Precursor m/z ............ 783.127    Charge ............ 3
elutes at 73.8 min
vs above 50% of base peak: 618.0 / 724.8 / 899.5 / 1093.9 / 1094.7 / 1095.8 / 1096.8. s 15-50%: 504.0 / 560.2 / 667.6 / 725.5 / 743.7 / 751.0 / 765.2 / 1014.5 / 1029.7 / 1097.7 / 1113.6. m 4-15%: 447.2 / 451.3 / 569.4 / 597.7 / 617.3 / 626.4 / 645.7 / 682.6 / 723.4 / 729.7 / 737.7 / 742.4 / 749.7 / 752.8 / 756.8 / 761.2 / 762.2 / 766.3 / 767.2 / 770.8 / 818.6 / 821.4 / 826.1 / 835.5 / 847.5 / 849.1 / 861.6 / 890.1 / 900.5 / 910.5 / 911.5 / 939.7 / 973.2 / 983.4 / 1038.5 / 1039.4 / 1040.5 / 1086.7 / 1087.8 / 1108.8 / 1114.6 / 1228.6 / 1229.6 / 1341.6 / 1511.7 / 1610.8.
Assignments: y5 (569.4), y6 (626.4), y8 (899.5), y9 (1014.5), y10 (1113.6), y11 (1228.6), y12 (1341.6), y14 (1511.7), y14++ (756.8), y15 (1610.8), b1 (737.7), b4++ (504.0), b6++ (618.0), b7++ (667.6), b8++ (724.8), b10++ (861.6), b11++ (890.1), b14++ (1038.5), b2-H2O (818.6), b13-H2O++ (973.2), b14-H2O++ (1029.7), y8 isotope (900.5), y10 isotope (1114.6), y11 isotope (1229.6)
Possible peptides:
  (tmtpro)-K(tmtpro)VGILDVDLC(cam)GPSIPR (0.99)
Chemical formula: C92[13C]14H181N23[15N]4O29S | Matched intensity: 40% | Bonds covered: 10 of 15 | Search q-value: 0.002 | Measured neutral mass: 2346.359 Da | Residues whose order the peaks leave open: G3-I4, L9-C10, P12-I14, P15-R16

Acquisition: The sample was taken from Homo sapiens. Protein cleavage by trypsin. MS2 spectra: CID, acquired on Orbitrap Eclipse. Fragments were measured at unit resolution, so match them within 0.5 m/z.